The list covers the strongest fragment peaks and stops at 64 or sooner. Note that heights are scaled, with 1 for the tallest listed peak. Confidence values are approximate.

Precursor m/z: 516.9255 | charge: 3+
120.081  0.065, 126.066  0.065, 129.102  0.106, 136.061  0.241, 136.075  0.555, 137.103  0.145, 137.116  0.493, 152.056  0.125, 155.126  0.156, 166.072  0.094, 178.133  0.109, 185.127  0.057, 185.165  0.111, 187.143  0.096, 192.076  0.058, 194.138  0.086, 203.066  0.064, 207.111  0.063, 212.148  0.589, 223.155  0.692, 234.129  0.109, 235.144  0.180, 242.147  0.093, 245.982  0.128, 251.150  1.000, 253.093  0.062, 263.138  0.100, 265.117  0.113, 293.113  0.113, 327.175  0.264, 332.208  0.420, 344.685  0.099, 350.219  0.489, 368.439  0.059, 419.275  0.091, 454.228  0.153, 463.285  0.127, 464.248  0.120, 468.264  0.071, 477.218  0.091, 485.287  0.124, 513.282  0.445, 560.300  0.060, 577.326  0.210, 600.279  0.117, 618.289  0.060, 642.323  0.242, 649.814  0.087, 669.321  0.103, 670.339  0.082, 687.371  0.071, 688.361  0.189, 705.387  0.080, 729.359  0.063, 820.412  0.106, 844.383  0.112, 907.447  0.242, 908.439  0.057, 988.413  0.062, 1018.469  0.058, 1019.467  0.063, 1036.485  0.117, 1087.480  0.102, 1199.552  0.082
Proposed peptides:
  HLVYESDQNK(+8)DGK(+8) (0.99)
PTMs: a heavy SILAC label on K10 and a heavy SILAC label on K13
Molecular formula: C53[13C]12H101N15[15N]4O24
Theoretical neutral mass: 1547.7551 Da
Precursor mass error: -0.3 ppm
Species: Homo sapiens
Neutral mass: 1547.755 Da
Order not shown by the fragments: H1-L2
Annotated peaks:
120.081  0.065 ?, 126.066  0.065 ?, 129.102  0.106 ?, 136.061  0.241 ?, 136.075  0.555 Y immonium, 137.103  0.145 ?, 137.116  0.493 y1-H2O, 152.056  0.125 ?, 155.126  0.156 y1, 166.072  0.094 ?, 178.133  0.109 ?, 185.127  0.057 ?, 185.165  0.111 ?, 187.143  0.096 ?, 192.076  0.058 ?, 194.138  0.086 y2-H2O, 203.066  0.064 int(SD), 207.111  0.063 ?, 212.148  0.589 y2, 223.155  0.692 a2, 234.129  0.109 ?, 235.144  0.180 int(VY-CO), 242.147  0.093 ?, 245.982  0.128 ?, 251.150  1.000 b2, 253.093  0.062 ?, 263.138  0.100 int(VY), 265.117  0.113 int(YE-CO), 293.113  0.113 int(YE), 327.175  0.264 y3, 332.208  0.420 b3-H2O, 344.685  0.099 y6-NH3^2, 350.219  0.489 b3, 368.439  0.059 ?, 419.275  0.091 ?, 454.228  0.153 y8^2, 463.285  0.127 y4, 464.248  0.120 ?, 468.264  0.071 ?, 477.218  0.091 ?, 485.287  0.124 a4, 513.282  0.445 b4, 560.300  0.060 y5-NH3, 577.326  0.210 y5, 600.279  0.117 y10^2, 618.289  0.060 ?, 642.323  0.242 b5, 649.814  0.087 y11^2, 669.321  0.103 b11^2, 670.339  0.082 ?, 687.371  0.071 y6-H2O, 688.361  0.189 y6-NH3, 705.387  0.080 y6, 729.359  0.063 b6, 820.412  0.106 y7, 844.383  0.112 b7, 907.447  0.242 y8, 908.439  0.057 y8 iso1, 988.413  0.062 ?, 1018.469  0.058 y9-H2O, 1019.467  0.063 y9-NH3, 1036.485  0.117 y9, 1087.480  0.102 ?, 1199.552  0.082 y10

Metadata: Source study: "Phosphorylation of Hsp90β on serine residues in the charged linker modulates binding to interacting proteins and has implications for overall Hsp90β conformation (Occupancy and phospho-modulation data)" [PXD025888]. Sample: Homo sapiens. MS used: Orbitrap Fusion.